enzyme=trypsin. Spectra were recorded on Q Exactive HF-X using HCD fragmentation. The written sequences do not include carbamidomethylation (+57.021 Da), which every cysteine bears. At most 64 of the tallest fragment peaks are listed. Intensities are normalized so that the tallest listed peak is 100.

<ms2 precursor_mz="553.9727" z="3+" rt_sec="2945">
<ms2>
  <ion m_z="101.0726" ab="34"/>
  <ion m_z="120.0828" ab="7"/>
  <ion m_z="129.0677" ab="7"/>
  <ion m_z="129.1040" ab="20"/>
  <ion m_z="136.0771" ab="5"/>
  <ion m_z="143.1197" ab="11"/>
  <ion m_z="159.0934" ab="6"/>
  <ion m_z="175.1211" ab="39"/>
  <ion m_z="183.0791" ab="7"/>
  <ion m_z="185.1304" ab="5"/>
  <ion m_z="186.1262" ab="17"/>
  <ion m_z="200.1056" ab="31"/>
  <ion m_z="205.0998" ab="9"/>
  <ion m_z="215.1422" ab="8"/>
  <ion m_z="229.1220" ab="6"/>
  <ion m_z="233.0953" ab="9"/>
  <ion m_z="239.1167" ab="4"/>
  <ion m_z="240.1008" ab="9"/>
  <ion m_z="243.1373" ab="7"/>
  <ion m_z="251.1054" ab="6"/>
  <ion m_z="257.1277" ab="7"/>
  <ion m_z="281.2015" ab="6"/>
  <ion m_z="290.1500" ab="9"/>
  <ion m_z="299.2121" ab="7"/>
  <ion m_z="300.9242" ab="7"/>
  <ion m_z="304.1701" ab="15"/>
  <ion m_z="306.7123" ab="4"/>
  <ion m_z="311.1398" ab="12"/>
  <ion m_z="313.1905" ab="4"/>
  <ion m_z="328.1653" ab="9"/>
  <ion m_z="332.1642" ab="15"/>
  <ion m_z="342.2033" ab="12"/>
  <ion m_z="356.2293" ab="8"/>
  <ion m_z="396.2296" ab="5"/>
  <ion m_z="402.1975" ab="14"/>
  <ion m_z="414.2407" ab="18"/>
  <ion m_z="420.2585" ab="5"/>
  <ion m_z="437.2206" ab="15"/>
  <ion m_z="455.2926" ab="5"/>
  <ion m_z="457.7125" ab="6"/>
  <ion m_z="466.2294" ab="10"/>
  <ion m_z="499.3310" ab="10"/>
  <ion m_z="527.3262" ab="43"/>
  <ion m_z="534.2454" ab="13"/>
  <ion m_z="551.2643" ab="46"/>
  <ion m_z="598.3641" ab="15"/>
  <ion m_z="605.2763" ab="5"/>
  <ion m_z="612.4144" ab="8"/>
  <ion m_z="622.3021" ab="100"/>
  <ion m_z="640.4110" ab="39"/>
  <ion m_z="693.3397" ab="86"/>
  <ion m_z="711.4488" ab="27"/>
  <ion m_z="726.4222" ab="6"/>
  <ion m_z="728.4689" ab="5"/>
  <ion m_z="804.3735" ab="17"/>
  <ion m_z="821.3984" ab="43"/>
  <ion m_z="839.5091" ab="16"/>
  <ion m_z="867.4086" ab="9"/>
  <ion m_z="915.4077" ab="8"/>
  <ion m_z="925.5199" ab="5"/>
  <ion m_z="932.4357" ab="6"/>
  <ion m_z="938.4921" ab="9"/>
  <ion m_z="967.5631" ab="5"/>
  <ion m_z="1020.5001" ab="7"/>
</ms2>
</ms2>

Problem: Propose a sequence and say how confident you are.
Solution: GKLDIIAQQAANFDR, 99%

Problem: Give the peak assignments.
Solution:
mz,ion
175.1211,y1 +R
290.1500,y2 +D
437.2206,y3 +F
551.2643,y4 +N
622.3021,y5 +A
693.3397,y6 +A
821.3984,y7 +Q
1020.5001,y9 +AQ
186.1262,b2 +GK
299.2121,b3 +L
414.2407,b4 +D
527.3262,b5 +I
640.4110,b6 +I
711.4488,b7 +A
356.2293,b7(2+)
839.5091,b8 +Q
420.2585,b8(2+)
967.5631,b9 +Q
605.2763,y5-NH3
804.3735,y7-NH3
402.1975,y7-H2O(2+)
932.4357,y8-NH3
466.2294,y8-H2O(2+)
281.2015,b3-H2O
396.2296,b4-H2O
499.3310,a5
612.4144,a6
185.1304,internal IA
200.1056,internal AQ
229.1220,internal LD
257.1277,internal QQ
313.1905,internal IAQ
328.1653,internal AQQ
455.2926,internal LDII
101.0726,imm(Q)
120.0828,imm(F)

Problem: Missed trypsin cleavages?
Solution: 1, C-terminal to K2.

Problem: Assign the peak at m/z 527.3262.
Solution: The ion b5 accounts for m/z 527.3262: the first 5 residues (GKLDI), charge 1+.

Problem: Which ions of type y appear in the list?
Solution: y1, y2, y3, y4, y5, y6, y7 and y9.

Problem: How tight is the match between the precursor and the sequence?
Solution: Calculated m/z: 553.9653; error: +13.4 ppm.